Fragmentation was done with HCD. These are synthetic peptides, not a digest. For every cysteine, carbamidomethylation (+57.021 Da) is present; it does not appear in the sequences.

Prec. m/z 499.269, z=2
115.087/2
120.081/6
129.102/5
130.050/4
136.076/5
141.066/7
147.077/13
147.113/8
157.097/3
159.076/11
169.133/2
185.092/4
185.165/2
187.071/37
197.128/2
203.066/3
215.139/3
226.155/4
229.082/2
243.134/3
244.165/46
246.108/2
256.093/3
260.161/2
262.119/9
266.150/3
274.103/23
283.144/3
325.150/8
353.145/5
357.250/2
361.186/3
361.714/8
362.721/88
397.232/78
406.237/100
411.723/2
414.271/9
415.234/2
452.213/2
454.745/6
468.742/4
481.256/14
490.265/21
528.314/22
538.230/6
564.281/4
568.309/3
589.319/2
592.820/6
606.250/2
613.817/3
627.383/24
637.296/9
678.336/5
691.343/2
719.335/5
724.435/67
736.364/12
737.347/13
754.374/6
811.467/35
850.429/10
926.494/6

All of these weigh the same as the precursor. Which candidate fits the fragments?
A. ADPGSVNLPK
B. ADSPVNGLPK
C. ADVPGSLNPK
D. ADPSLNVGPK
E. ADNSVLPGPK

B = ADSPVNGLPK. Matches among the b and y ions: 8 for A, 14 for B, 7 for C, 8 for D and 7 for E.

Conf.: near certain
Identified fragments:
147.113  y1+
244.165  y2+
357.250  y3+
414.271  y4+
528.314  y5+
627.383  y6+
724.435  y7+
362.721  y7++
811.467  y8+
406.237  y8++
926.494  y9+
187.071  b2+
274.103  b3+
754.374  b8+
129.102  y1-H2O+
226.155  y2-H2O+
397.232  y8-H2O++
454.745  y9-H2O++
256.093  b3-H2O+
353.145  b4-H2O+
452.213  b5-H2O+
736.364  b8-H2O+
737.347  b8-NH3+
159.076  a2+
246.108  a3+
490.265  prec-H2O++
157.097  SP-CO internal
169.133  PV-CO internal
185.092  SP internal
197.128  PV internal
203.066  DS internal